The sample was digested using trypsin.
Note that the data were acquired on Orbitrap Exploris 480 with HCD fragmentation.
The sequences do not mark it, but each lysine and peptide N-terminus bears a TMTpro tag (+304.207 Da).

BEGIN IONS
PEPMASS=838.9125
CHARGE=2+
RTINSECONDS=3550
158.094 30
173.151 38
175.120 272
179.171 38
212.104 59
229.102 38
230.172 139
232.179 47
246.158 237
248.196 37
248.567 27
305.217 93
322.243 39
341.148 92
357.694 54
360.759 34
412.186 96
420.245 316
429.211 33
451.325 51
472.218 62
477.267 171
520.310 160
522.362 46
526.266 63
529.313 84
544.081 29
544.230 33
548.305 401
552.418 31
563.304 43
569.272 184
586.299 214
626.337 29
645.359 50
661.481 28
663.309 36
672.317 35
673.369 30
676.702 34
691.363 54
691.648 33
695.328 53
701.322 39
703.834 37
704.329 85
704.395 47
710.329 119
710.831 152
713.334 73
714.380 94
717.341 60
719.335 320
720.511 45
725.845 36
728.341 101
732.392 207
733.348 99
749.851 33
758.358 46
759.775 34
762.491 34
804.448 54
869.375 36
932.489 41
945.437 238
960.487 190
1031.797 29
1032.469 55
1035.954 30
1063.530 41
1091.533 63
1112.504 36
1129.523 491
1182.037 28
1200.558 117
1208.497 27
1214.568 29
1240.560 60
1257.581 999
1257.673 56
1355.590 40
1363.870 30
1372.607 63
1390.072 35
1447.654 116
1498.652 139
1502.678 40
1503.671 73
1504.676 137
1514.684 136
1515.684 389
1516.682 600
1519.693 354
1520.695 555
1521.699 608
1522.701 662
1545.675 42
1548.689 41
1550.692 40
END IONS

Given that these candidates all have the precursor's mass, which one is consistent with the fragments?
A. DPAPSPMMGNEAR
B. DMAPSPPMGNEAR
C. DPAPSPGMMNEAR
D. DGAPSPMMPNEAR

D.

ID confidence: confident, 99%
Annotation: y1-NH3 = 158.094, y1 = 175.120, y2 = 246.158, tag ion = 305.217, PNE internal = 341.148, PNEA internal = 412.186, b1 = 420.245, y4-NH3 = 472.218, b2 = 477.267, a3 = 520.310, PSPMM internal = 544.230, b3 = 548.305, y5-NH3 = 569.272, y5 = 586.299, b4 = 645.359, a5 = 704.395, b5-H2O = 714.380, y6 = 717.341, b5 = 732.392, a7 = 932.489, y8 = 945.437, b7 = 960.487, y9 = 1032.469, a8 = 1063.530, b8 = 1091.533, y10-NH3 = 1112.504, y10 = 1129.523, y11 = 1200.558, y12-NH3 = 1240.560, y12 = 1257.581